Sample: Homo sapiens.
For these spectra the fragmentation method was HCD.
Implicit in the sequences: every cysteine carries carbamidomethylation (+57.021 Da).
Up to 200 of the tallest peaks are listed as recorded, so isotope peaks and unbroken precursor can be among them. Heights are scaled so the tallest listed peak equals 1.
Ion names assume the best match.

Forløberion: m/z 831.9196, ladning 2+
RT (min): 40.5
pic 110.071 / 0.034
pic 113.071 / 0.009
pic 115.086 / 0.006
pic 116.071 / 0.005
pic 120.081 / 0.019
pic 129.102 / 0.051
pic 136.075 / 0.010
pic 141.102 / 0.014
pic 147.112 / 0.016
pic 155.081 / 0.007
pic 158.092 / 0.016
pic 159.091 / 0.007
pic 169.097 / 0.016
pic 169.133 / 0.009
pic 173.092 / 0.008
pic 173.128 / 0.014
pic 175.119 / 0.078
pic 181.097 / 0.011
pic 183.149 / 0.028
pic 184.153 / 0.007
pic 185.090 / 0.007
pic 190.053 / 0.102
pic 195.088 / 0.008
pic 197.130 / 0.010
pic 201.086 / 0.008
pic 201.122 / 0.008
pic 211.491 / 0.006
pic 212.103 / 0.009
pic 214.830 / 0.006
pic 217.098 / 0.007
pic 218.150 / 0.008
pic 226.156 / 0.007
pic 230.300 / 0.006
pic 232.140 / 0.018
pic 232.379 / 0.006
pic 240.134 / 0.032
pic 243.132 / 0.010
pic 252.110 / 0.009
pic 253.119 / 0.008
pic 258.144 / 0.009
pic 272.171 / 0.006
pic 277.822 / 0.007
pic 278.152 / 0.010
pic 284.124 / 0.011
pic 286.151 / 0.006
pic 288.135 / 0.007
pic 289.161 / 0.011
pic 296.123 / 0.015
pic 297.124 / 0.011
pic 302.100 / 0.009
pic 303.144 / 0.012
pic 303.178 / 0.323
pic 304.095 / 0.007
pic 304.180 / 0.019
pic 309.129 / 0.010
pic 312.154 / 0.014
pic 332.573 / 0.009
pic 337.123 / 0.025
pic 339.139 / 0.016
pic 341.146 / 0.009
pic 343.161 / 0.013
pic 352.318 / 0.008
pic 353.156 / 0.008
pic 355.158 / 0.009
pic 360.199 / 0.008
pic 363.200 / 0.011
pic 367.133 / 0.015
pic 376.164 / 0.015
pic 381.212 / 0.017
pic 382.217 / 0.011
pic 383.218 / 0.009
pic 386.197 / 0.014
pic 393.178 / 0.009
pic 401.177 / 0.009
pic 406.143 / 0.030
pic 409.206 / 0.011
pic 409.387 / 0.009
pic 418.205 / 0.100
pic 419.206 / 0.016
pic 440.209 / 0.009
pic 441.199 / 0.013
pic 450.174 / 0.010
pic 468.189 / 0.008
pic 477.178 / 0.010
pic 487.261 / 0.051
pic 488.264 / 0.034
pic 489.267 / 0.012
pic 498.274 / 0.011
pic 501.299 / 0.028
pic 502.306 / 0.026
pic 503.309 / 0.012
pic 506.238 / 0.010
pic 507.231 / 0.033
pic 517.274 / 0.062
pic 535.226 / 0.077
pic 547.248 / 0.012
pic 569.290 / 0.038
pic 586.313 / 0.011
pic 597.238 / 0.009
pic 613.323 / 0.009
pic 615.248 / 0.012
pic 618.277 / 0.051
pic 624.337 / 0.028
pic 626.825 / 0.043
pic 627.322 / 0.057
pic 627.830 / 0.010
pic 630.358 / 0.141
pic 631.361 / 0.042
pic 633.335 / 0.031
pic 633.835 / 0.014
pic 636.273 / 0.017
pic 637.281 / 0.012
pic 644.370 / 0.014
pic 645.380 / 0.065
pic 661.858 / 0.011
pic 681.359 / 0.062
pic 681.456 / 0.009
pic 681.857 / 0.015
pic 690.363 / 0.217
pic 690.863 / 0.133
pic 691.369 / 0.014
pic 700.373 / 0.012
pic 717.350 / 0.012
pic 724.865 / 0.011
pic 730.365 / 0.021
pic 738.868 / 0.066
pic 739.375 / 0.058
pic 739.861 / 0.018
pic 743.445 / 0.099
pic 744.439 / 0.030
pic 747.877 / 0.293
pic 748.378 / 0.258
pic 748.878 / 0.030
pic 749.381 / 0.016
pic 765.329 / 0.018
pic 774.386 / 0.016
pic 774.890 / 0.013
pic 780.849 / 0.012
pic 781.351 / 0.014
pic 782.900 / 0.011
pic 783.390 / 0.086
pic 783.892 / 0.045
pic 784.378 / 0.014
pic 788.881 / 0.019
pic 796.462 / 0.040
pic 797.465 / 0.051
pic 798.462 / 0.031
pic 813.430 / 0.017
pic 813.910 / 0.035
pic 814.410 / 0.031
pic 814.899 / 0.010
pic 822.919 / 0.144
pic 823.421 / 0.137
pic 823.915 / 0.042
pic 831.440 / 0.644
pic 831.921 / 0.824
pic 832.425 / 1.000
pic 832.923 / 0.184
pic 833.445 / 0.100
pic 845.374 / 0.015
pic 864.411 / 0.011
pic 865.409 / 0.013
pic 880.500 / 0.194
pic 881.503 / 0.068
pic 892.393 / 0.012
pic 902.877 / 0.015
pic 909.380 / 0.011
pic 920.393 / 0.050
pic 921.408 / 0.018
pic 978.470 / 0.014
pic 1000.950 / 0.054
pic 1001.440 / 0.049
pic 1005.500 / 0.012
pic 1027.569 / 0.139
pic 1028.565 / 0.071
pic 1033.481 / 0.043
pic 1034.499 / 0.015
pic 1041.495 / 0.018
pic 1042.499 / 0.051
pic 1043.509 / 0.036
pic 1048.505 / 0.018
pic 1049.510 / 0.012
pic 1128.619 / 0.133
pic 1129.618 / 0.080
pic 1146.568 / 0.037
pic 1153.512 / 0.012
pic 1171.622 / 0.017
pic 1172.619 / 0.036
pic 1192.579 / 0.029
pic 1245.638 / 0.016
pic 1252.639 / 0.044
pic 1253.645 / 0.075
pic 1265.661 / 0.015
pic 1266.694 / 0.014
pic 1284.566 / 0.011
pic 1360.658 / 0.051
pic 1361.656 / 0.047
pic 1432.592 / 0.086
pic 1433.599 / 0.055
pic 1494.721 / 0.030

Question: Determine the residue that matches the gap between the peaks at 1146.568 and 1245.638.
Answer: The residue matching the gap of 99.070 is valine (V), residue mass 99.068.

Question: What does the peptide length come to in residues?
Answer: Residues: 16.

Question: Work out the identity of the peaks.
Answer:
mz,ion
175.119,y1
232.140,y2
303.178,y3
418.205,y4
517.274,y5
630.358,y6
743.445,y7
880.500,y8
1027.569,y9
1128.619,y10
1265.661,y11
633.335,y11^2+
661.858,y12^2+
690.363,y13^2+
747.877,y14^2+
783.390,y15^2+
169.097,b2
284.124,b3
341.146,b4
535.226,b6
636.273,b7
920.393,b9
1033.481,b10
1146.568,b11
1245.638,b12
1360.658,b13
158.092,y1-NH3
286.151,y3-NH3
401.177,y4-NH3
613.323,y6-NH3
624.337,y11-H2O^2+
681.359,y13-H2O^2+
738.868,y14-H2O^2+
774.386,y15-H2O^2+
765.329,b8-H2O
141.102,a2
507.231,a6
822.919,precursor-H2O^2+
831.921,precursor^2+
195.088,internal GH
252.110,internal GGH
343.161,internal VDAG
353.156,internal GGHT
367.133,internal DGGH
110.071,imm H
120.081,imm F
304.180,y3 iso1
419.206,y4 iso1
631.361,y6 iso1
633.835,y11^2+ iso1
637.281,b7 iso1
681.857,y13-H2O^2+ iso1
690.863,y13^2+ iso1
691.369,y13^2+ iso2
739.375,y14-H2O^2+ iso1
748.378,y14^2+ iso1
748.878,y14^2+ iso2
749.381,y14^2+ iso3
774.890,y15-H2O^2+ iso1
783.892,y15^2+ iso1
823.421,precursor-H2O^2+ iso1
832.425,precursor^2+ iso1
832.923,precursor^2+ iso2
881.503,y8 iso1
1028.565,y9 iso1
1129.618,y10 iso1
1361.656,b13 iso1

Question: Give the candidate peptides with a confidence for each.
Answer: PADGGHTFHILVDAGR
Assignment confidence: 0.99

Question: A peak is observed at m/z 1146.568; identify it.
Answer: The ion at m/z 1146.568 is b11, corresponding to the first 11 residues (PADGGHTFHIL), charge 1+.

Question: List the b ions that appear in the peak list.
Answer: b2, b3, b4, b6, b7, b9, b10, b11, b12 and b13.